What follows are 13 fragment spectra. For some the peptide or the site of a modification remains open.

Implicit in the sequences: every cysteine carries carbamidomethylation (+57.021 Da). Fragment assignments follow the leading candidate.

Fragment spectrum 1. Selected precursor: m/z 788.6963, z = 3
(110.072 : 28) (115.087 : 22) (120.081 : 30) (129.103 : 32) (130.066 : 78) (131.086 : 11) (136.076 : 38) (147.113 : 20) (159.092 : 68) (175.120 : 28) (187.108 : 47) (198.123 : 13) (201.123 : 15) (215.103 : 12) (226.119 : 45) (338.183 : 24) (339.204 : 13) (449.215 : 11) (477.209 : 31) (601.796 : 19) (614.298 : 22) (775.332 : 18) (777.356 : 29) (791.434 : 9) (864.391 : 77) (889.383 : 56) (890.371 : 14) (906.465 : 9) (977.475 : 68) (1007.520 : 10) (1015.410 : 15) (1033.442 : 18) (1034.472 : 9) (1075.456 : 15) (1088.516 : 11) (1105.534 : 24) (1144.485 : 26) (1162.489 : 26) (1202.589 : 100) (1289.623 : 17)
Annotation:
  110.07 immonium H
  120.08 immonium F
  136.08 immonium Y
  159.09 immonium W
  175.12 y1
  198.12 int. PQ-CO
  201.12 int. LS
  226.12 int. PQ
  338.18 y2
  339.20 int. PQL
  449.22 y3-H2O
  477.21 b4
  601.80 y9++
  614.30 y4
  775.33 b7
  777.36 y5
  864.39 y6
  889.38 b8
  977.48 y7
  1075.46 b9
  1088.52 y8-NH3
  1105.53 y8
  1144.49 b10-H2O
  1162.49 b10
  1202.59 y9
  1289.62 y10
Leading candidate: LN[Ammonia-loss]EHPSNNWSPQLSYFEYR
Est. probability: 65%
Not ruled out: other, probability 35%

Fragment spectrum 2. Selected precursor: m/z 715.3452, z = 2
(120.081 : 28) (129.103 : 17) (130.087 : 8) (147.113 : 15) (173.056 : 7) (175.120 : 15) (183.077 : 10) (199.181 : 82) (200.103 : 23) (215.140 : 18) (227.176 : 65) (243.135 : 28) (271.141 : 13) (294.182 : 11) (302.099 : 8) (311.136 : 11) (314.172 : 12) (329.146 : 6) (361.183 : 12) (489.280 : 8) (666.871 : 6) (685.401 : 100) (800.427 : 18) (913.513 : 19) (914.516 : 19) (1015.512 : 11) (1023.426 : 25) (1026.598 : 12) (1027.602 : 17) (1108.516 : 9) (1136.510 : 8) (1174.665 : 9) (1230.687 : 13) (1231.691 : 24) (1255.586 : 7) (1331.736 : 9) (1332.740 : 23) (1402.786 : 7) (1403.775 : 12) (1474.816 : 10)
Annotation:
  120.08 immonium F
  129.10 y1-H2O
  130.09 y1-NH3
  147.11 y1
  173.06 b2
  294.18 y2
  302.10 b3
  1015.51 y9
  1023.43 b10
  1108.52 a11
  1136.51 b11
Leading candidate: GDELADSALEIFK with a sodium ion in place of a proton (+21.982 Da); the site is not settled
Est. probability: 90%
Protein: Transforming growth factor-beta-induced protein ig-h3 (TGFBI, Q15582); Protein positions: 643-655

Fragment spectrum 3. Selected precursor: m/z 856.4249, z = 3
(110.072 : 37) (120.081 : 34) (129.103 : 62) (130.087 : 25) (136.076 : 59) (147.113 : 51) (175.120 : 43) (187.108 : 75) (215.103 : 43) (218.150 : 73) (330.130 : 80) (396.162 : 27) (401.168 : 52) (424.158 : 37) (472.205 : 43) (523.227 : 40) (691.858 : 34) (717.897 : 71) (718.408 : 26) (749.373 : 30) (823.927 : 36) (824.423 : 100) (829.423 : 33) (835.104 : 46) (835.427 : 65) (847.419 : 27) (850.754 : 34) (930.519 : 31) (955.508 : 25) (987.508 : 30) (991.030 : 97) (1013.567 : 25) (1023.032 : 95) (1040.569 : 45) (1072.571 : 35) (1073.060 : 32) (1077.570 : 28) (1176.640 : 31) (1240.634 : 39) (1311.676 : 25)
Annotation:
  110.07 immonium H
  175.12 y1
  396.16 a4
  424.16 b4
  523.23 b5
  850.75 precursor-NH3+++
  955.51 y18-CH4SO++
  987.51 y18++
  991.03 y19-CH4SO++
  1023.03 y19++
  1040.57 y20-CH4SO++
  1072.57 y20++
Leading candidate: N[Deamidated]GNHVANSPVSIM[Oxidation]VVQSEIGDARR
Est. probability: 45%
Not ruled out: NGN[Deamidated]HVANSPVSIM[Oxidation]VVQSEIGDARR, probability 10%; N[Deamidated]GNHVANSP[Oxidation]VSIMVVQSEIGDARR, probability 5%; other, probability 40%

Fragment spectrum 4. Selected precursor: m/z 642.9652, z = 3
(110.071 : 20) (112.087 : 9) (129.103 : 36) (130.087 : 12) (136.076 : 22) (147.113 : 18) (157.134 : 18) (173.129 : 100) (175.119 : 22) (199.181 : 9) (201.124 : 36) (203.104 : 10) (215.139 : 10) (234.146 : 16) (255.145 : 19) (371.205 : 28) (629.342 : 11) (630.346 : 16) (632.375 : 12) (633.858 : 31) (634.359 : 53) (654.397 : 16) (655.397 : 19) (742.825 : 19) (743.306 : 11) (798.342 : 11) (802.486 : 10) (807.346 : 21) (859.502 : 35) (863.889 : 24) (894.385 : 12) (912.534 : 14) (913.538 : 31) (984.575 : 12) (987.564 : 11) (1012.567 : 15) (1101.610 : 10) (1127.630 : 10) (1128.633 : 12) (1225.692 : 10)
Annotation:
  110.07 immonium H
  129.10 y1-H2O
  130.09 y1-NH3
  136.08 immonium Y
  147.11 y1
  173.13 a2
  201.12 b2
  234.15 y2
  742.83 y13++
  798.34 y14-H2O++
  807.35 y14++
  863.89 y15++
  894.39 b8
Leading candidate: SLLEGQEDHYNNLSASK with a sodium ion in place of a proton (+21.982 Da); the site is not settled
Est. probability: 40%
Not ruled out: other, probability 60%

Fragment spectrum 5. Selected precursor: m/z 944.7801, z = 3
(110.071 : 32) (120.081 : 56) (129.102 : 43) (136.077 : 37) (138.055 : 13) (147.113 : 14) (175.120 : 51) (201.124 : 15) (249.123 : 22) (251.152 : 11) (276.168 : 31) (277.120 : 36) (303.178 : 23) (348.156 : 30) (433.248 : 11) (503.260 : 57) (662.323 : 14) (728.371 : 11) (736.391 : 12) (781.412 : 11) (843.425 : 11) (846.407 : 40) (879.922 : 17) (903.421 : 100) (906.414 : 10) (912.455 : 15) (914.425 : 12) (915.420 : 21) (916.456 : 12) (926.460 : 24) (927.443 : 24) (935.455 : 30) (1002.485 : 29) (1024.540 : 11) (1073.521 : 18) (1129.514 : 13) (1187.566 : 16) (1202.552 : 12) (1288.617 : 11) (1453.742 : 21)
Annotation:
  110.07 immonium H
  120.08 immonium F
  175.12 y1
  249.12 a2
  276.17 y2
  277.12 b2
  348.16 b3
  662.32 y6
  846.41 y8
  903.42 y9
  906.41 b16-H2O++
  915.42 b16++
  1002.49 y10
  1073.52 y11
  1187.57 y12
  1288.62 y13
Leading candidate: FEALDIEKAEHMETNAVGPSPSSDTR as its M+1 isotope
Est. probability: 90%
Protein: Myosin phosphatase Rho-interacting protein (MPRIP, Q6WCQ1); Protein positions: 307-332

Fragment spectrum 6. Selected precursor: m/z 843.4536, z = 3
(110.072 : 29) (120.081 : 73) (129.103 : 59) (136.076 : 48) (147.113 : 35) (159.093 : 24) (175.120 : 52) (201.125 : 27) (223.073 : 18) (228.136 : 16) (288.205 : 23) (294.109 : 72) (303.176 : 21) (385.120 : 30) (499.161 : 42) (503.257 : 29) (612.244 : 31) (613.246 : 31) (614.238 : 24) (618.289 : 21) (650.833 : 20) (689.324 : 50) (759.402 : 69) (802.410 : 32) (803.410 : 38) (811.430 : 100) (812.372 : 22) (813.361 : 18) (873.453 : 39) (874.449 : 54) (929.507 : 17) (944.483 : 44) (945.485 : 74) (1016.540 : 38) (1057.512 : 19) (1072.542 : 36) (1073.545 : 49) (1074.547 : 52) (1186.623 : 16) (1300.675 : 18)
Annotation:
  129.10 y1-H2O
  147.11 y1
  228.14 b2
  650.83 b12++
  759.40 y7
  929.51 y9
  1016.54 y10
Leading candidate: LNGGKVQLN[Deamidated]LM[Oxidation]DLVSGIPATQSQK
Est. probability: 40%
Not ruled out: LN[Deamidated]GGKVQLNLM[Oxidation]DLVSGIPATQSQK, probability 30%; LNGGKVQ[Deamidated]LNLM[Oxidation]DLVSGIPATQSQK, probability 15%; other, probability 15%
Protein: Laminin subunit beta-3 (LAMB3, Q13751); Protein positions: 184-207

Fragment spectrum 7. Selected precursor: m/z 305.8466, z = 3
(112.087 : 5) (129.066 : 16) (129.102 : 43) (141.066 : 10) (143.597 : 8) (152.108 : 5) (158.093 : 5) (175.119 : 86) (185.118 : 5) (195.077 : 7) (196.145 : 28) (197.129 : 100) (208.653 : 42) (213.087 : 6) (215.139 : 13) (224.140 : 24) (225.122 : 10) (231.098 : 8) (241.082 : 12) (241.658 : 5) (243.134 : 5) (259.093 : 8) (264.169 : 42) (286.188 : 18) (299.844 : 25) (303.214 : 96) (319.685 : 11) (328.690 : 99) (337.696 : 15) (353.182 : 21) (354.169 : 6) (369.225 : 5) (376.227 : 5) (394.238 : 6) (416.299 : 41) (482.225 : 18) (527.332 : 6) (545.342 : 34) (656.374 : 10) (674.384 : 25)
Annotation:
  112.09 immonium R-NH3
  143.60 y2-NH3++
  152.11 y2++
  158.09 y1-NH3
  175.12 y1
  208.65 y3++
  215.14 int. LE-CO
  224.14 b2-H2O
  225.12 b2-NH3
  231.10 int. EE-CO
  241.08 int. EE-H2O
  243.13 int. LE
  259.09 int. EE
  264.17 y4-H2O++
  286.19 y2-NH3
  299.84 precursor-H2O+++
  303.21 y2
  328.69 y5-H2O++
  337.70 y5++
  353.18 b3-H2O
  354.17 b3-NH3
  394.24 y6++
  416.30 y3
  482.23 b4-H2O
  527.33 y4-H2O
  545.34 y4
  656.37 y5-H2O
  674.38 y5
Leading candidate: QLEEIKR
Est. probability: 80%
Not ruled out: QIEELKR, probability 10%; QLEELKR, probability 10%

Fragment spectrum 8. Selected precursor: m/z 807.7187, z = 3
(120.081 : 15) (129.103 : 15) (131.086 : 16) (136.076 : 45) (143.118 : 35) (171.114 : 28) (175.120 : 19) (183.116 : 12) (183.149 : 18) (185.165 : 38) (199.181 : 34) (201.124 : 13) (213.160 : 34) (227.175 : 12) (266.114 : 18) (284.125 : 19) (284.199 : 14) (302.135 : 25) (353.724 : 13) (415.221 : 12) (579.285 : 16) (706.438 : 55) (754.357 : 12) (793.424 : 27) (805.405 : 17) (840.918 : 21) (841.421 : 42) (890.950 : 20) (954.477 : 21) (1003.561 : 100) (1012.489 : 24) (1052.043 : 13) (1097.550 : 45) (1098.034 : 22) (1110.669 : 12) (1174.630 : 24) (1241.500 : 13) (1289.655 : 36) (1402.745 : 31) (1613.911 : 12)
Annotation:
  120.08 immonium F
  129.10 y1-H2O
  136.08 immonium Y
  143.12 a2
  171.11 b2
  754.36 y6
  954.48 y8
  1003.56 y9-CH4SO
  1241.50 b12
Leading candidate: AVTGYNDPETGNIISLFQAM[Oxidation]NK plus a sodium ion in place of a proton (+21.982 Da), site not determined
Est. probability: 40%
Not ruled out: other, probability 60%

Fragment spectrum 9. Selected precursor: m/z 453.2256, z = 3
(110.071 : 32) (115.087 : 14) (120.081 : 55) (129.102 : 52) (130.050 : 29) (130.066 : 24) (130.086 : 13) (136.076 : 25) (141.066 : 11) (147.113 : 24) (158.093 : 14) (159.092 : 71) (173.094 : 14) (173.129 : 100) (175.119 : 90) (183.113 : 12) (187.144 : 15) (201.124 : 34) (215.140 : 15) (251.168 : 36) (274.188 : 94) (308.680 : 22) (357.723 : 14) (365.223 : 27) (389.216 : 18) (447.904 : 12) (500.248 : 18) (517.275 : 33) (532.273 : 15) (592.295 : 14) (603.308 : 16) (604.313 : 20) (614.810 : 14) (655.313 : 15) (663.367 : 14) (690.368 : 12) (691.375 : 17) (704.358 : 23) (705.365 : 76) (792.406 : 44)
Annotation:
  158.09 y1-NH3
  159.09 immonium W
  175.12 y1
  274.19 y2
  389.22 y3
  500.25 y4-NH3
  517.28 y4
  614.81 y10++
  655.31 b6
Leading candidate: Q[Deamidated]GRPQSWQDVR
Est. probability: 75%
Not ruled out: QGRPQ[Deamidated]SWQDVR, probability 20%
Protein: Laminin subunit beta-3 (LAMB3, Q13751); Protein positions: 162-172

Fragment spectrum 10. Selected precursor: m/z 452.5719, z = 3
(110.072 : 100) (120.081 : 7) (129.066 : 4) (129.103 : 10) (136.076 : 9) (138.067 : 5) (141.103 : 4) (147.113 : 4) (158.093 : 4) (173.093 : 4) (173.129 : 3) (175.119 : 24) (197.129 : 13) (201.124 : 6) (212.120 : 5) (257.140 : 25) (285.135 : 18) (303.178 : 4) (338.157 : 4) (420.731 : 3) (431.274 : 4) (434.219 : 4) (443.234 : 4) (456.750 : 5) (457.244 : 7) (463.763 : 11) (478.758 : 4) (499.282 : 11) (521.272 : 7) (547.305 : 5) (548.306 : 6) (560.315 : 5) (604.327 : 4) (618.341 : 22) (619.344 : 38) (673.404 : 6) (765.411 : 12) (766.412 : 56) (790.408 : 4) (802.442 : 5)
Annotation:
  158.09 y1-NH3
  175.12 y1
  434.22 b8++
  463.76 y8++
  499.28 y9++
  547.31 y10-NH3++
  604.33 y11-H2O++
Leading candidate: EDLAGQRPDVVR as its M+1 isotope
Est. probability: 45%
Not ruled out: GGPGRGGLGRGAMGR, probability 5%; other, probability 50%

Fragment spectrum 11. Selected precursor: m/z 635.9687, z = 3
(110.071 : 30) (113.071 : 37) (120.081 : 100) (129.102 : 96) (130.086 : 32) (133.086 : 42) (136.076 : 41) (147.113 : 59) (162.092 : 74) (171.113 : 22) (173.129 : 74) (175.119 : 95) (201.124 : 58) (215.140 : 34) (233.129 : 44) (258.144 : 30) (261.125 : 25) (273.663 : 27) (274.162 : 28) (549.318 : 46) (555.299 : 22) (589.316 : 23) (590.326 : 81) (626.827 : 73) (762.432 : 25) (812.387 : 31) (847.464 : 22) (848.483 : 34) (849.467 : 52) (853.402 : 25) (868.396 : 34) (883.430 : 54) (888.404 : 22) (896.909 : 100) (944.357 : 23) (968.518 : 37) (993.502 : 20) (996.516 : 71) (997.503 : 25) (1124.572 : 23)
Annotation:
  120.08 immonium F
  171.11 b2
  175.12 y1
  549.32 y4
  762.43 y6
  849.47 y7
  868.40 y15++
  888.40 y16-NH3++
  896.91 y16++
  944.36 b9
Leading candidate: LGGSNFEGCISNVFVQR, carrying a sodium ion in place of a proton (+21.982 Da) at an undetermined site
Est. probability: 40%
Not ruled out: other, probability 60%

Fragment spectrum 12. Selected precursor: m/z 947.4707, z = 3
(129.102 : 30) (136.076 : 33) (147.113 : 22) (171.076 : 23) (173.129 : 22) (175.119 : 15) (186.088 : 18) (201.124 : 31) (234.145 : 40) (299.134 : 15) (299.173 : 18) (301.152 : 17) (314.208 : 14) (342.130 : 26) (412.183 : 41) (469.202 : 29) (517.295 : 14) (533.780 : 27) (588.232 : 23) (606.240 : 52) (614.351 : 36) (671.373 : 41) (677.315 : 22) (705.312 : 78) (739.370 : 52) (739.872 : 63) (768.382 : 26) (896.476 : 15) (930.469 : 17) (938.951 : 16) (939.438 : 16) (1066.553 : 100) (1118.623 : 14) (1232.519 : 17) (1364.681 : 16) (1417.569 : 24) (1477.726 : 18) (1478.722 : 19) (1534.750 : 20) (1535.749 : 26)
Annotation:
  129.10 y1-H2O
  136.08 immonium Y
  147.11 y1
  171.08 int. GP[Oxidation]
  173.13 int. TV-CO
  186.09 b2
  201.12 int. TV
  234.15 y2
  299.13 int. QGP[Oxidation]
  299.17 b3
  412.18 int. QGP[Oxidation]P[Oxidation]
  469.20 int. P[Oxidation]GQP[Oxidation]G
  517.30 y5
  533.78 y11++
  614.35 y6
  671.37 y7
  739.37 y15++
  739.87 y15++ 13C
  896.48 y9
  1066.55 y11
  1364.68 y14
  1477.73 y15
  1478.72 y15 13C
  1534.75 y16
  1535.75 y16 13C
Leading candidate: QGLLQGM[Oxidation]AYTVQGP[Oxidation]P[Oxidation]GQP[Oxidation]GPQGPP[Oxidation]GISK
Est. probability: 40%
Not ruled out: other, probability 60%

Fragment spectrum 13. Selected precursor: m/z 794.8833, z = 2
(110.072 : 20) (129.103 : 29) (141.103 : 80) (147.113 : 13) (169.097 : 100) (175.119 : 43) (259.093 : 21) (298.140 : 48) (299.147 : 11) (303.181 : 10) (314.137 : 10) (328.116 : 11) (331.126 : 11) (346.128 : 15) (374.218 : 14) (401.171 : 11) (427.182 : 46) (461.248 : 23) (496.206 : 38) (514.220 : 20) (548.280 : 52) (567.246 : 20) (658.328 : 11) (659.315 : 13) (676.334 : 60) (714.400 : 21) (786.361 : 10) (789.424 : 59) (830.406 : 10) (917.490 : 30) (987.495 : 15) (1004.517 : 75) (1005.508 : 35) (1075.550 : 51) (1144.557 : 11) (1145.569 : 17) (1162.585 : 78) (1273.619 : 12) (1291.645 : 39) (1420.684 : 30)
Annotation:
  141.10 a2
  169.10 b2
  175.12 y1
  259.09 int. EE
  298.14 b3
  303.18 y2
  328.12 int. EES-H2O
  346.13 int. EES
  374.22 y3
  427.18 b4
  461.25 y4
  496.21 b5-H2O
  514.22 b5
  548.28 y5
  567.25 b6-H2O
  658.33 y6-H2O
  659.32 y6-NH3
  676.33 y6
  786.36 precursor-NH3++
  789.42 y7
  917.49 y8
  987.50 y9-NH3
  1004.52 y9
  1075.55 y10
  1144.56 y11-H2O
  1145.57 y11-NH3
  1162.59 y11
  1273.62 y12-H2O
  1291.65 y12
  1420.68 y13
Leading candidate: [Delta:H(2)C(2)]-AAEESASQIQSSAQR
Est. probability: 90%
Protein: Laminin subunit beta-3 (LAMB3, Q13751); Protein positions: 855-869

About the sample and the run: The biological material was derived from Homo sapiens. Conditions of this sample: material: integrin adhesion complexes from keratinocytes; time: 72 h culture; extract: DTBP-crosslinked integrin adhesion complex isolation, in-gel trypsin digestion. The protease here was trypsin. Instrument used: Q Exactive HF.